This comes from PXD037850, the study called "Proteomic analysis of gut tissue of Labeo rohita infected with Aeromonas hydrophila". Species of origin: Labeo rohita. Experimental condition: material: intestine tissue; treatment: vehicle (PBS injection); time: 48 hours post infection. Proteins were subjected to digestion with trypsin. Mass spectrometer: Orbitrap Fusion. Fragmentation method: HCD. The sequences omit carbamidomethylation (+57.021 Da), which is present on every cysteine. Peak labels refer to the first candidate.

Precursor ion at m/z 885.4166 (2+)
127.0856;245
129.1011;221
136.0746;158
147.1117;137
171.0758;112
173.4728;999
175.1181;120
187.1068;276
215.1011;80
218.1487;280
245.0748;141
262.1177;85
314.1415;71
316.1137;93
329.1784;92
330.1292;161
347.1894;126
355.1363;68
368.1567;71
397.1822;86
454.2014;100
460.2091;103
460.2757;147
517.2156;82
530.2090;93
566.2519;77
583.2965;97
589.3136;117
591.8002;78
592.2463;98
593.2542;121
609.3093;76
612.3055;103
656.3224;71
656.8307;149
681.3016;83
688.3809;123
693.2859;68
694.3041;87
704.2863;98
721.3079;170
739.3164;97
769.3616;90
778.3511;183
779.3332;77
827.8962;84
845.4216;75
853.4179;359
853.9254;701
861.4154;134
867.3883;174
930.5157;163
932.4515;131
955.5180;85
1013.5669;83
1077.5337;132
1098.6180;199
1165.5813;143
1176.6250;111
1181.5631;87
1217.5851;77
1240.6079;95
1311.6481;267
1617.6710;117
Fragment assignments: 147.1117 = y1 | 218.1487 = y2 | 347.1894 = y3 | 460.2757 = y4 | 589.3136 = y5 | 688.3809 = y6 | 930.5157 = y8 | 1240.6079 = y10 | 1311.6481 = y11 | 656.3224 = y11++ | 827.8962 = y14++ | 215.1011 = b2 | 330.1292 = b3 | 530.2090 = b5 | 129.1011 = y1-H2O | 329.1784 = y3-H2O | 612.3055 = y10-NH3++ | 769.3616 = y13-H2O++ | 187.1068 = a2 | 316.1137 = int. DEA | 136.0746 = Y immonium
Peptide: DVDEAYM(+15.99)NKVELEAK, near certain
Elemental formula: C75H120N18O29S
Calculated monoisotopic mass: 1768.8189 Da
Error: -0.2 ppm
Intensity explained: 32%
Observed mass: 1768.819 Da
Residues the ladder does not order: Y6-M7, N8-K9